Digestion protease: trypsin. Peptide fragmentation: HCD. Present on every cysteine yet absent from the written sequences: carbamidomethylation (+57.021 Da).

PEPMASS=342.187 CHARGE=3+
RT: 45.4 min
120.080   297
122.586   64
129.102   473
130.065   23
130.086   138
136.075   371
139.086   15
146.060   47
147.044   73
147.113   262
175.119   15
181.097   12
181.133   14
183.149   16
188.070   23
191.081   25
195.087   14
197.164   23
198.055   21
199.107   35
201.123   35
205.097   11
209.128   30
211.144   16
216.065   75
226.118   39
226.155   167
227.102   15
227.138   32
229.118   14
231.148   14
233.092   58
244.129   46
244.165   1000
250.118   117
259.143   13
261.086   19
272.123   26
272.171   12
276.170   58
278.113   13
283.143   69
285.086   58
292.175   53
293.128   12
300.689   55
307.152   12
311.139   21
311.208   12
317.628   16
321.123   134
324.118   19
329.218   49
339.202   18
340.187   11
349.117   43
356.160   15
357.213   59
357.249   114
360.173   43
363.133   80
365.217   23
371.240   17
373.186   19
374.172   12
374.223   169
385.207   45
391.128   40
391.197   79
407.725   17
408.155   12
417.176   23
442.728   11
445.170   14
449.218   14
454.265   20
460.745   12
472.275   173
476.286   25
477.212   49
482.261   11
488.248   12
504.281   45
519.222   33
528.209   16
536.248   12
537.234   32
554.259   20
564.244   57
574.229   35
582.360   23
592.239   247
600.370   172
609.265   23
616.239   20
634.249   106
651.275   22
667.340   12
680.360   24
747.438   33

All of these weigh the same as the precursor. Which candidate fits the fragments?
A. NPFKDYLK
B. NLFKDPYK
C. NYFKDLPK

C, peptide NYFKDLPK. b and y ions that find a matching peak: 1 for A, 1 for B and 11 for C.

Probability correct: 0.99
Ion assignments: 147.113 -> y1+, 244.165 -> y2+, 122.586 -> y2++, 357.249 -> y3+, 472.275 -> y4+, 600.370 -> y5+, 300.689 -> y5++, 747.438 -> y6+, 374.223 -> y6++, 278.113 -> b2+, 391.197 -> b6++, 129.102 -> y1-H2O+, 130.086 -> y1-NH3+, 226.155 -> y2-H2O+, 227.138 -> y2-NH3+, 454.265 -> y4-H2O+, 582.360 -> y5-H2O+, 292.175 -> y5-NH3++, 365.217 -> y6-H2O++, 261.086 -> b2-NH3+, 408.155 -> b3-NH3+, 536.248 -> b4-NH3+, 651.275 -> b5-NH3+, 250.118 -> a2+, 183.149 -> int(LP-CO), 201.123 -> int(DL-CO), 211.144 -> int(LP), 229.118 -> int(DL), 244.129 -> int(KD), 276.170 -> int(FK), 283.143 -> int(YF-CO), 311.139 -> int(YF), 357.213 -> int(KDL), 504.281 -> int(FKDL), 554.259 -> int(YFKD), 120.080 -> immonium F, 136.075 -> immonium Y